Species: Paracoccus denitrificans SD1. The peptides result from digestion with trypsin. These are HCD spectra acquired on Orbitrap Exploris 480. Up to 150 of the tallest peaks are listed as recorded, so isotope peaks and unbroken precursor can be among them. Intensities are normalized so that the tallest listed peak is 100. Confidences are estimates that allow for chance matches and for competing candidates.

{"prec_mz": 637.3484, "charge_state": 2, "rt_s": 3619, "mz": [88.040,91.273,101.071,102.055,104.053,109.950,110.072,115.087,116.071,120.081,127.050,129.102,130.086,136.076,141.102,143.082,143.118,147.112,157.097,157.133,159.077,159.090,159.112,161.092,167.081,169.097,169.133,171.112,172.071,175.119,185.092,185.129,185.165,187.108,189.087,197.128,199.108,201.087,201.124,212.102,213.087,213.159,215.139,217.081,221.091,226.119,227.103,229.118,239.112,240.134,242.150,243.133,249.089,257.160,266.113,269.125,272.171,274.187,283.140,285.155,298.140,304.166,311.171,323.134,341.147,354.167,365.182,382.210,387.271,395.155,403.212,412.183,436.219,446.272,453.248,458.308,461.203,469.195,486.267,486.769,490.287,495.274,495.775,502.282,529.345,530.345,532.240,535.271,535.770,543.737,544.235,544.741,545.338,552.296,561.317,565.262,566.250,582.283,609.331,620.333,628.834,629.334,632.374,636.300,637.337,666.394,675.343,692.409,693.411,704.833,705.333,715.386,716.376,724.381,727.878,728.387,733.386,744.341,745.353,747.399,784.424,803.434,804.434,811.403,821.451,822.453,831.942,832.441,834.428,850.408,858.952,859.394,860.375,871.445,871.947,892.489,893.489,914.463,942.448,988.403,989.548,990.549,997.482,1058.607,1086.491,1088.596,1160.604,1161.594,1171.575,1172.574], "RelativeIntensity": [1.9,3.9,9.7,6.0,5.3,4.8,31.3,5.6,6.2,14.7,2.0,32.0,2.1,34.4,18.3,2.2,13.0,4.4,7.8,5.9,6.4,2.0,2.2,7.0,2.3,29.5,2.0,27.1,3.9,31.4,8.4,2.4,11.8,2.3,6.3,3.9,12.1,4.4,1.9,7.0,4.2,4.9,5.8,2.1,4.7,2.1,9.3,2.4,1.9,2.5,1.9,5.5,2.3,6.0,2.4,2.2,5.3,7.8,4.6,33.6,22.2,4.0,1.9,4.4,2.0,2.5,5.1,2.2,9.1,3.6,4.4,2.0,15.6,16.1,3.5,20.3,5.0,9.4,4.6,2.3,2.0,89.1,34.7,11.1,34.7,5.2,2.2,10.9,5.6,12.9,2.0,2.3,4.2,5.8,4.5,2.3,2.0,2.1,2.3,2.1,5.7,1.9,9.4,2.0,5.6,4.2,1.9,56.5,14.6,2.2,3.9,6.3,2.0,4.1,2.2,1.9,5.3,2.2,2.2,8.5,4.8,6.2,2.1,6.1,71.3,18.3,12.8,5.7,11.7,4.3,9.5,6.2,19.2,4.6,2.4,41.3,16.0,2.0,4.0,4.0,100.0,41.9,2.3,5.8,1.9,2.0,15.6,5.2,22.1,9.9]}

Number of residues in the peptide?
12 residues.

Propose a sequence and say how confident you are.
LGNPAEYAALVR, probability 0.99

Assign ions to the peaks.
175.12 y(1), 274.19 y(2), 387.27 y(3), 458.31 y(4), 529.35 y(5), 692.41 y(6), 821.45 y(7), 892.49 y(8), 989.55 y(9), 495.27 y(9)^2, 552.30 y(10)^2, 1160.60 y(11), 171.11 b(2), 285.16 b(3), 382.21 b(4), 453.25 b(5), 582.28 b(6), 745.35 b(7), 803.43 y(7)-18, 486.27 y(9)-18^2, 365.18 b(4)-17, 436.22 b(5)-17, 565.26 b(6)-17, 143.12 a(2), 257.16 a(3), 628.83 precursor-17^2, 115.09 int. AA-28, 141.10 int. PA-28, 143.08 int. AA, 157.13 int. AL-28, 169.10 int. PA, 172.07 int. GN, 185.13 int. AL, 185.17 int. LV-28, 201.09 int. AE, 212.10 int. NP, 213.16 int. LV, 269.13 int. GNP, 283.14 int. NPA, 298.14 int. PAE, 412.18 int. NPAE, 461.20 int. PAEY, 532.24 int. PAEYA, 102.06 E immonium, 136.08 Y immonium, 486.77 y(9)-18^2 isotope, 495.78 y(9)^2 isotope, 530.35 y(5) isotope, 629.33 precursor-17^2 isotope, 693.41 y(6) isotope, 804.43 y(7)-18 isotope, 822.45 y(7) isotope, 893.49 y(8) isotope, 990.55 y(9) isotope